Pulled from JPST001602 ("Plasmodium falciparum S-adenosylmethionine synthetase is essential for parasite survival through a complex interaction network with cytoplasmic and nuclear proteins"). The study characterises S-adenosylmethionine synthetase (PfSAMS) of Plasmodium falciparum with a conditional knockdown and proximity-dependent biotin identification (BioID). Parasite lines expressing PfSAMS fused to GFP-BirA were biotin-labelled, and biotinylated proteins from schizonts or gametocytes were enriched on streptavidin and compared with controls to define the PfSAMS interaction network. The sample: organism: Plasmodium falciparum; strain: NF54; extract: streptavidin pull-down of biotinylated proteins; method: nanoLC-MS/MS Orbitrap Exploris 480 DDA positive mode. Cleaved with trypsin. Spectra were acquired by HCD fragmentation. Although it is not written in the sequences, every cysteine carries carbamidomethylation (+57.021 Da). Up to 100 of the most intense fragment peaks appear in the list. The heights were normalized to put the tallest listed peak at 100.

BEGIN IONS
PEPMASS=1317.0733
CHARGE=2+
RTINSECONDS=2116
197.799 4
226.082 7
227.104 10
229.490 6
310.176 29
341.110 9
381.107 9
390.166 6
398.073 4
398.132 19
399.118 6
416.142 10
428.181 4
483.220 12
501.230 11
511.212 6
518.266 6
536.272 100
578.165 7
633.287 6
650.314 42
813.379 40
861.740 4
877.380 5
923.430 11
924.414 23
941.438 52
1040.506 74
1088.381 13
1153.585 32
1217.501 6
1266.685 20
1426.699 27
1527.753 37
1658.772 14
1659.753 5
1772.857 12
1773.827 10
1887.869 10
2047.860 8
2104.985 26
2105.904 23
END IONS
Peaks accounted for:
310.176: y2
536.272: y4
650.314: y5
813.379: y6
941.438: y7
1040.506: y8
1153.585: y9
1266.685: y10
1426.699: y11
1527.753: y12
1658.772: y13
1772.857: y14
1887.869: y15
416.142: b4
518.266: y4-H2O
633.287: y5-NH3
923.430: y7-H2O
924.414: y7-NH3
226.082: b2-H2O
341.110: b3-H2O
398.132: b4-H2O
399.118: b4-NH3
511.212: b5-H2O
1088.381: b10-H2O
227.104: internal PE
390.166: internal PEY
Proposed peptide: ENDGIGCDNMTCLIVQYNPEYK, probability 0.99
Elemental formula: C110H169N29O40S3; Intensity explained: 81%; Neutral mass: 2632.132 Da